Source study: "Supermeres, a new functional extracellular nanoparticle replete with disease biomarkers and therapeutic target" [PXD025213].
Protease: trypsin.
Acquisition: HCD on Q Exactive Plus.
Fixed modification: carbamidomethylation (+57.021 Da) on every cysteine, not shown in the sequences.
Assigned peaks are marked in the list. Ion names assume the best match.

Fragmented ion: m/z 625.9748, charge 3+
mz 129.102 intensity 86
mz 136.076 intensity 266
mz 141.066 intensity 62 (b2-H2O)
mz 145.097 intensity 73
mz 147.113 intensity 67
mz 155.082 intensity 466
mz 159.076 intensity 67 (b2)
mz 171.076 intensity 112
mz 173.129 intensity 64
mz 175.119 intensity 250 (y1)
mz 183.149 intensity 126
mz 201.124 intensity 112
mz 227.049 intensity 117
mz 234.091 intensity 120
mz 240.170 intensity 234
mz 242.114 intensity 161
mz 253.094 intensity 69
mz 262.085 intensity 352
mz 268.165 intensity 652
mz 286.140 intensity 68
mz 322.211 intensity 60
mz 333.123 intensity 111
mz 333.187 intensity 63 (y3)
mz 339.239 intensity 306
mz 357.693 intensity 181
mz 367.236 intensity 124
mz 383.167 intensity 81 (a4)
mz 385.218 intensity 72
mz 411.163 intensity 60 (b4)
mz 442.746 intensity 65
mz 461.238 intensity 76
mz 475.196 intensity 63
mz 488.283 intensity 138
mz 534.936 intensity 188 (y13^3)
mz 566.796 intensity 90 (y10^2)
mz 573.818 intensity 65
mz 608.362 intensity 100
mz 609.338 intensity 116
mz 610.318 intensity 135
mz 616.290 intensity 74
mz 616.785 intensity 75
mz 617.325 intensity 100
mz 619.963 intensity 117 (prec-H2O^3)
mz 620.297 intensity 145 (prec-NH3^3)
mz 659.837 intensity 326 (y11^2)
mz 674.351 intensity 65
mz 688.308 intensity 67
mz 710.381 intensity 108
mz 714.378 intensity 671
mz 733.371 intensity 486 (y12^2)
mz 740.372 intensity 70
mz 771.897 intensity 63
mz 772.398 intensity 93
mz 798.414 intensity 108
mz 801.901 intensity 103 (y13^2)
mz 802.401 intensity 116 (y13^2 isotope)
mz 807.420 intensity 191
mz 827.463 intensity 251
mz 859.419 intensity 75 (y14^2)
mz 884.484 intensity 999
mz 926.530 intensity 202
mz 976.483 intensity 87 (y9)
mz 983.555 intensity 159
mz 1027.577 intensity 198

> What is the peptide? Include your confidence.
GTDHFWRPAAQFESAR (confidence 90%) / TCAYTNHTVLPEALER with an M+1 precursor (confidence 5%)
The evidence is split between these peptides.
Probable co-eluting peptide: GPIVPLNVADQK [z=2] - y1 147.11, b2 155.08, b3 268.17, b4 367.24, y4 461.24, y6 674.35, y8 884.48, y9 983.56